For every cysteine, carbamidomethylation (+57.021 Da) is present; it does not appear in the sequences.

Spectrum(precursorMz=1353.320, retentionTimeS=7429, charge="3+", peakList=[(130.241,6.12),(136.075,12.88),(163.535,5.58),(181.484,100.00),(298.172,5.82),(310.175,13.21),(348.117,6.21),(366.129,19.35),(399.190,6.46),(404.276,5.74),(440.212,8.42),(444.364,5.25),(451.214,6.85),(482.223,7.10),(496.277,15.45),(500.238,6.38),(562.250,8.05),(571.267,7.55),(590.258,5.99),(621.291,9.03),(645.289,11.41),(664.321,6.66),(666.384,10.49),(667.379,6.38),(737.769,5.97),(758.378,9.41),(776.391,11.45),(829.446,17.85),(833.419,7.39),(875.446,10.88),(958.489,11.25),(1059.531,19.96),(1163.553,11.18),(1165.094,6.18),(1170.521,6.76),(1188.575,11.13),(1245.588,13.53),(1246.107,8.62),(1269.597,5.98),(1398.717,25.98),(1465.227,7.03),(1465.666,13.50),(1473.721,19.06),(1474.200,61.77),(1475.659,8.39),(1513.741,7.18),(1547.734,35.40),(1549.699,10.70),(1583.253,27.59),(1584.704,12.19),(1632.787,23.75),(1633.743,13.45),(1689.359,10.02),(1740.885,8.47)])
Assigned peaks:
- y2+ +YK, 310.175
- y4+ +SV, 496.277
- y6+ +GL, 666.384
- y7+ +Y, 829.446
- y8+ +E, 958.489
- y9+ +T, 1059.531
- y10+ +E, 1188.575
- y12+ +PL, 1398.717
- y13+ +N[Deamidated], 1513.741
- y21++, 1245.588
- y26++, 1474.200
- y27++ +F, 1547.734
- y28++ +A, 1583.253
- y29++ +V, 1632.787
- b3+ +YSD, 366.129
- y26-NH3++, 1465.666
- b3-H2O+, 348.117
- b5-H2O+, 562.250
- b7-H2O+, 776.391
- b8-H2O+, 875.446
- int. NN[Deamidated]PL, 440.212
- int. PSSSVY, 621.291
- imm. Y, 136.075
Assignment: YSDLTTLVAFPSSSVYPTKDEENN[Deamidated]PLETEYGLSVYK
Chance of being right: 0.75
Runners-up: YSDLTTLVAFPSSSVYPTKDEEN[Deamidated]NPLETEYGLSVYK (0.10); anything else (0.15)
These differ only in where the modification sits.
Protein: DNA replication licensing factor MCM3 (MCM3, P25205) | Protein positions: 159-194 | Protein's organism: Homo sapiens | Neutral mass: 4056.938 Da

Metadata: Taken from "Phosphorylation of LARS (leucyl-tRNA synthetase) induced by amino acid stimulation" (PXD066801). The specimen is from Homo sapiens. Sample conditions: strain: HEK293T; material: cells; genotype: overexpression of FLAG-tagged LARS; extract: anti-FLAG affinity purification, in-gel digest of LARS band. Digested with trypsin. For these measurements the instrument was Orbitrap Eclipse.